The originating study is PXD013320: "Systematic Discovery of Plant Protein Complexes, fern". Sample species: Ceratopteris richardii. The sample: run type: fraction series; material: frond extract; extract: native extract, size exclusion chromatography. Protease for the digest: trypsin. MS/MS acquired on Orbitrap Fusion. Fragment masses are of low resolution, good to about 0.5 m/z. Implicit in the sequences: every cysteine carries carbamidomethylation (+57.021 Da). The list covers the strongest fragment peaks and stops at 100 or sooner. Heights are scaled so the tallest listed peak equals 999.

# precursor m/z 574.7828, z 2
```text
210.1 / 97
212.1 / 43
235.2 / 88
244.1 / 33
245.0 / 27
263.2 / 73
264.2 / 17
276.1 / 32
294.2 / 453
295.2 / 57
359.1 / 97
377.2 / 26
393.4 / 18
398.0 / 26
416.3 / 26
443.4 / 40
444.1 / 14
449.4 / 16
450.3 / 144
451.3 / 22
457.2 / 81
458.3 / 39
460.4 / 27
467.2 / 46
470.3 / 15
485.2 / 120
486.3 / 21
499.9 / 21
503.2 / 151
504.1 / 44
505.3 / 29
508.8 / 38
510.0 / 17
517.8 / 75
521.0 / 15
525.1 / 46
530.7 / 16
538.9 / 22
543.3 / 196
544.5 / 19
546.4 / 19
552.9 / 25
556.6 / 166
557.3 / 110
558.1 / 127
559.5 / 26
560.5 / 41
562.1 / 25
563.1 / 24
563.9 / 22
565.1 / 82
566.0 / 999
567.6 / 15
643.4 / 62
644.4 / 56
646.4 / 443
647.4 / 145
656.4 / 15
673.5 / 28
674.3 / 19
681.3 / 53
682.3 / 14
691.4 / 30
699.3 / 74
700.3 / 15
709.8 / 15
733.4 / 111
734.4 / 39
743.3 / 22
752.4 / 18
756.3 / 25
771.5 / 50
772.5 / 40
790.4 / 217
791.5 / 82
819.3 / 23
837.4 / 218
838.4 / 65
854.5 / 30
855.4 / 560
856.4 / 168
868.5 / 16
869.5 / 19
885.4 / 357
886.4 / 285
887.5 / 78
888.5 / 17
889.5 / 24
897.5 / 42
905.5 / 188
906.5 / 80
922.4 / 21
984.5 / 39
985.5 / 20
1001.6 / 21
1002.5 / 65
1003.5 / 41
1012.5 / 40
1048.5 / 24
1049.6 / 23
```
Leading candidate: GGEDGSPVGVFK [0.99]
Modifications: none
Molecular formula: C50H77N13O18
Mass error: +0.1 ppm
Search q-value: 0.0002
Protein: Uncharacterized protein (KP509_38G046400, A0A8T2Q3I6)
Fragment matches: 566.0 [parent-H2O(2+)]; 855.4 [b10]; 294.2 [y2]; 646.4 [y6]; 837.4 [b10-H2O]; 790.4 [y8]; 905.5 [y9]; 856.4 [b10 isotope]; 503.2 [b6]; 647.4 [y6 isotope]; 450.3 [y4]; 485.2 [b6-H2O]; 733.4 [y7]; 359.1 [b4]; 791.5 [y8 isotope]; 906.5 [y9 isotope]; 517.8 [y10(2+)]; 699.3 [b8]; 1002.5 [b11]; 838.4 [b10-H2O isotope]; 681.3 [b8-H2O]; 504.1 [b6 isotope]; 1003.5 [b11 isotope]; 984.5 [b11-H2O]; 734.4 [y7 isotope]; 244.1 [b3]; 276.1 [y2-H2O]; 756.3 [b9]; 451.3 [y4 isotope]; 486.3 [b6-H2O isotope]; 985.5 [b11-H2O isotope]; 700.3 [b8 isotope]; 682.3 [b8-H2O isotope]